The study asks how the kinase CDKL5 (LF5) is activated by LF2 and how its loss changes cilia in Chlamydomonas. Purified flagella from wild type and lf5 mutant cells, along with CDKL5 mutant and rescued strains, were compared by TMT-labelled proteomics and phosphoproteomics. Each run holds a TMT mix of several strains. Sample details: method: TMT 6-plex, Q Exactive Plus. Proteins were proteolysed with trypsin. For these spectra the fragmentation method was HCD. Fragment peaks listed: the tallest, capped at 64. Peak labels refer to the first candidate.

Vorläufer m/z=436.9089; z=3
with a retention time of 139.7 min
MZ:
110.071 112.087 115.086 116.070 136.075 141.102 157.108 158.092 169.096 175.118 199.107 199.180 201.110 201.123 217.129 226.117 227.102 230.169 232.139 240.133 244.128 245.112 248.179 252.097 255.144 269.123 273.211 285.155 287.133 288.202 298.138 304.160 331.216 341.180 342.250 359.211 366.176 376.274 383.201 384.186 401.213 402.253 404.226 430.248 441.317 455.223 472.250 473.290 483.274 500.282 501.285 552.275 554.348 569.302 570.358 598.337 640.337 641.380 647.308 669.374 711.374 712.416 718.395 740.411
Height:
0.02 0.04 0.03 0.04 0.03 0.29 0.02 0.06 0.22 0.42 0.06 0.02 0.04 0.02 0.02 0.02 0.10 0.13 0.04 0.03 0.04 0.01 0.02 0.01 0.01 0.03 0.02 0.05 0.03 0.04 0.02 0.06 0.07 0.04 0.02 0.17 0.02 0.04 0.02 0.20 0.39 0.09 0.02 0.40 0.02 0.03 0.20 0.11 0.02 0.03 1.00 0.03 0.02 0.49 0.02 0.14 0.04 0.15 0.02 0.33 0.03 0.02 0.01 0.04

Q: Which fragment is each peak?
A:
112.09 R-NH3 immonium
141.10 int. AP-CO
157.11 y1-H2O
158.09 y1-NH3
169.10 int. AP
175.12 y1
199.11 int. PE-CO
201.11 y3^2+
227.10 int. PE
230.17 whole tag
240.13 int. AAP
285.16 y5^2+
287.13 y2-NH3
298.14 int. APE
304.16 y2
331.22 a1
359.21 b1
383.20 y3-H2O
384.19 y3-NH3
401.21 y3
402.25 a2
430.25 b2
455.22 y4-NH3
472.25 y4
473.29 a3
483.27 b3-H2O
501.29 b3
552.28 y5-NH3
569.30 y5
598.34 b4
640.34 y6
641.38 a5
669.37 b5
711.37 y7
712.42 a6
740.41 b6

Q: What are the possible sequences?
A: [+229.1629]-EAAPAAPAPER
Confidence: near certain, 99%

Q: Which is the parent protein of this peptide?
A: Flagellar radial spoke protein 4 (RSP4, Q01656), residues 181 to 191.

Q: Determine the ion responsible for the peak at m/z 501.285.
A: m/z 501.285 represents b3, namely the first 3 residues (EAA), charge 1+.

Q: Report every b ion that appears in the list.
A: b1, b2, b3, b4, b5 and b6.